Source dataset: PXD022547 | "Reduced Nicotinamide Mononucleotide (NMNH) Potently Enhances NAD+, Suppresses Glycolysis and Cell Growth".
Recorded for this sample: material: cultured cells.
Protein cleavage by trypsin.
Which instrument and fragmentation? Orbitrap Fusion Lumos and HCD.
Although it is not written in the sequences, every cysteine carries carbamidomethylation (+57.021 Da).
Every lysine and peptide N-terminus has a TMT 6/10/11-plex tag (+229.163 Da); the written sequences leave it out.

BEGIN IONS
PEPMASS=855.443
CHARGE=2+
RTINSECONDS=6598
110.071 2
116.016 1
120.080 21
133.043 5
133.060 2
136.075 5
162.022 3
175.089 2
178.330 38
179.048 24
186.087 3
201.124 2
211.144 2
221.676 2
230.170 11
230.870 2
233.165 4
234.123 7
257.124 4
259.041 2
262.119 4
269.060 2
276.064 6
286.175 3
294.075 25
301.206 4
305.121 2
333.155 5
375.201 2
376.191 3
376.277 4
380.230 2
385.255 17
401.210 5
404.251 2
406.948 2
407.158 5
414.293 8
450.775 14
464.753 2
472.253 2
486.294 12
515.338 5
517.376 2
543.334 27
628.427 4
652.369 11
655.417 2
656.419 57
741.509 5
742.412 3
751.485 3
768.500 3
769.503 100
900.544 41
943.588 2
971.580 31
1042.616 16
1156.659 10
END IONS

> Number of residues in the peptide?
It contains 13 residues.

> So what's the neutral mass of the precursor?
1708.871 Da, from (m/z − 1.00728) × 2.

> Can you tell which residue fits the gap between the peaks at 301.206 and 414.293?
The separation is 113.087, consistent with leucine or isoleucine (L/I) at residue mass 113.084.

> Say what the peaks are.
179.048 -> y1 +C; 294.075 -> y2 +D; 407.158 -> y3 +L; 301.206 -> b1 +A; 414.293 -> b2 +L; 543.334 -> b3 +E; 656.419 -> b4 +L; 769.503 -> b5 +L; 900.544 -> b6 +M; 971.580 -> b7 +A; 1042.616 -> b8 +A; 1156.659 -> b9 +N; 276.064 -> y2-H2O; 751.485 -> b5-H2O; 515.338 -> a3; 628.427 -> a4; 741.509 -> a5; 943.588 -> a7; 186.087 -> int(AN); 234.123 -> int(NF-CO); 257.124 -> int(AAN); 262.119 -> int(NF); 333.155 -> int(ANF); 375.201 -> int(NFL); 120.080 -> imm. F; 133.043 -> imm. C(cam); 230.170 -> intact tag

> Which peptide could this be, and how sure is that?
ALELLMAANFLDC (0.99)

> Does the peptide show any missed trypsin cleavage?
No, none.

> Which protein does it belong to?
Elongin-C (ELOC, Q15369), residues 100 to 112.

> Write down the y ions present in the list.
y1, y2 and y3.